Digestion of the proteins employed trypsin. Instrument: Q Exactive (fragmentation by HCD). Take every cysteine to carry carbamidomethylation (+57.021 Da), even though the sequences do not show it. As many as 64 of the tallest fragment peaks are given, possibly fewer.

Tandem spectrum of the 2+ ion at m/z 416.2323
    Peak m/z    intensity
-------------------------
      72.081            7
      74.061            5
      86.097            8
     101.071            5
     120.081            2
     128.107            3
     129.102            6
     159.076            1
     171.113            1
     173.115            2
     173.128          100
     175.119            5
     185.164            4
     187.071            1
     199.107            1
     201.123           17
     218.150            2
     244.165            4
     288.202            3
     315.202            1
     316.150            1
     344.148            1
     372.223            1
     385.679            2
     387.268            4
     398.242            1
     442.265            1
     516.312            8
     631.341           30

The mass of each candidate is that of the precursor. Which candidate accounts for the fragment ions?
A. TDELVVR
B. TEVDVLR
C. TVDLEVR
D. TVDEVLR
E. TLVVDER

Chosen: D (TVDEVLR). Totals of matched b and y ions: 1 for A, 3 for B, 5 for C, 7 for D and 1 for E.

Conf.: high, 99%
Peak identities: imm(V) = 72.08, a1+ = 74.06, imm(L/I) = 86.10, a2+ = 173.13, y1+ = 175.12, b2+ = 201.12, y2+ = 288.20, b3+ = 316.15, internal VDE = 344.15, y3+ = 387.27, y4+ = 516.31, y5+ = 631.34